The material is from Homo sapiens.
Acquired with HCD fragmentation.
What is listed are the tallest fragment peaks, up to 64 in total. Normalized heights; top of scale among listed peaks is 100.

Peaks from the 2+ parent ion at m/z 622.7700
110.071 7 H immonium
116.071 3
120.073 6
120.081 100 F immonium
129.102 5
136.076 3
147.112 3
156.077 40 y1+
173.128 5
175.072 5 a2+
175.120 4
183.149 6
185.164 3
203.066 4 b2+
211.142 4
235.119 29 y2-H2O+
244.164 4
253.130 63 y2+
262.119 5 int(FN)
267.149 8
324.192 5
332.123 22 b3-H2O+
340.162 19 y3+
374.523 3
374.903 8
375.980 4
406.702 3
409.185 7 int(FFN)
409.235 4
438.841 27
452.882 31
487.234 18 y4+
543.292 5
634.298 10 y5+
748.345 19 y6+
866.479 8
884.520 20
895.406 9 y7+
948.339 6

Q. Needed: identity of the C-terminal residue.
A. Histidine, written H.

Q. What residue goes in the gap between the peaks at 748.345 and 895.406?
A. The two peaks differ by 147.061; this matches phenylalanine (F), residue mass 147.068.

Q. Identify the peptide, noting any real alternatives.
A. DSFFNFFSPH (0.99)

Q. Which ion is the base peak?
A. It is F immonium at m/z 120.081: the immonium ion of phenylalanine.

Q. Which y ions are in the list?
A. y1, y2, y3, y4, y5, y6 and y7.

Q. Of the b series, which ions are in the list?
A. b2.